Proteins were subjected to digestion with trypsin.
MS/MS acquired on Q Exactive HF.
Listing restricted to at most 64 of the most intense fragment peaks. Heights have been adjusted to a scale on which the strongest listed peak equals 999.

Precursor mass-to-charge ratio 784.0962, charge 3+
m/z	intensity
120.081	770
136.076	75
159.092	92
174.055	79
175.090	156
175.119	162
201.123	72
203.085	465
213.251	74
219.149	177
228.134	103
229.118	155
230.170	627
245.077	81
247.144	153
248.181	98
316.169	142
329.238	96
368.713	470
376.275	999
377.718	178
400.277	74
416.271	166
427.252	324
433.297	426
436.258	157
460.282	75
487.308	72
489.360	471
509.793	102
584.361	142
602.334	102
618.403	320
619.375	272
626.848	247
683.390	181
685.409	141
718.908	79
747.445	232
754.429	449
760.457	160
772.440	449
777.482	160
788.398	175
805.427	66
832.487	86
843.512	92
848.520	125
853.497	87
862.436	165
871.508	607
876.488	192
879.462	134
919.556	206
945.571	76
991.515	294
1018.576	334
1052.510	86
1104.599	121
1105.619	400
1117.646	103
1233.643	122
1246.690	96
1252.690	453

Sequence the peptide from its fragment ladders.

The uncharged mass of the precursor at m/z 784.0962 (3+) is 2349.267 Da.

y ions in order from the C-terminus, measured from water plus a proton (19.018):
y1 376.275: +357.257 = K(+229.16)
y2 489.360: +113.085 = L/I
y3 618.403: +129.043 = E
y4 747.445: +129.042 = E
y5 876.488: +129.043 = E
y6 991.515: +115.027 = D
y7 1104.599: +113.084 = L/I
y8 1233.643: +129.044 = E
MH+ exceeds the last y ion by 1116.63, corresponding to residues left unassigned

b series, N-terminal residue first, counted from a proton (1.007):
b1 329.238: +328.231 = V with the terminal +229.16
b2 416.271: +87.033 = S
b4 584.361: +168.090 = maybe A + P; order not shown
b5 685.409: +101.048 = T
b6 772.440: +87.031 = S
b7 871.508: +99.068 = V
b8 1018.576: +147.068 = F
b9 1117.646: +99.070 = V
b10 1246.690: +129.044 = E

These steps get as far as [+229.1629]-VS[168.090]TSVFVELDEEELK[+229.1629], leaving the gaps open. I and L are not distinguished.

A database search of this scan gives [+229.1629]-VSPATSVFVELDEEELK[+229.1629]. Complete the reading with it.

168.090 Da is PA, whose residues add up to 168.090.
Peptide mass: 2349.272 Da (calculated).

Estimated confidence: secure
Ion assignments: 120.081 immonium F, 201.123 int VE-CO, 219.149 int VF-CO, 229.118 int VE, 230.170 tag ion, 245.077 int DE, 247.144 int VF, 329.238 b1, 376.275 y1, 416.271 b2, 489.360 y2, 584.361 b4, 618.403 y3, 685.409 b5, 747.445 y4, 754.429 b6-H2O, 772.440 b6, 843.512 a7, 853.497 b7-H2O, 871.508 b7, 876.488 y5, 991.515 y6, 1018.576 b8, 1104.599 y7, 1117.646 b9, 1233.643 y8, 1246.690 b10